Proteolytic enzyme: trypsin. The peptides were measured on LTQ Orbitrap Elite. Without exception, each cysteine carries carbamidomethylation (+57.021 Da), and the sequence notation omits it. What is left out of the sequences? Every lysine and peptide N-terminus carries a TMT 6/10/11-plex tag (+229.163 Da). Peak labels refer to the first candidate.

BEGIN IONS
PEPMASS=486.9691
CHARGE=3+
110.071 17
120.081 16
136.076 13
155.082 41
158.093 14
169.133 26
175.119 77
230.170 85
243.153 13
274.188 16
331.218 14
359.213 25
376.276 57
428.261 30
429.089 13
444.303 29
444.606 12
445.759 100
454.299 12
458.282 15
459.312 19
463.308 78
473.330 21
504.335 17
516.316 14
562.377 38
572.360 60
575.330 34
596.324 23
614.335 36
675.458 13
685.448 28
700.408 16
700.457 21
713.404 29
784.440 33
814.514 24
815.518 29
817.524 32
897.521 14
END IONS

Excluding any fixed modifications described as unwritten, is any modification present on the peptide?
Nope.

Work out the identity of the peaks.
230.170 is whole tag, 463.308 is y2, 376.276 is y1, 562.377 is y3, 614.335 is b4, 784.440 is b6, 713.404 is b5, 359.213 is b1, 596.324 is b4-H2O, 897.521 is b7, 331.218 is a1, 675.458 is y4

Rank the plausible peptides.
EPGTVALVSK, 99%

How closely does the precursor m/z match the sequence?
Compared with the calculated m/z (486.9693), the error amounts to -0.3 ppm.

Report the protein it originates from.
GrpE protein homolog 1, mitochondrial (Grpel1, P97576), residues 187 to 196.

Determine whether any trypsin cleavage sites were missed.
The peptide contains none.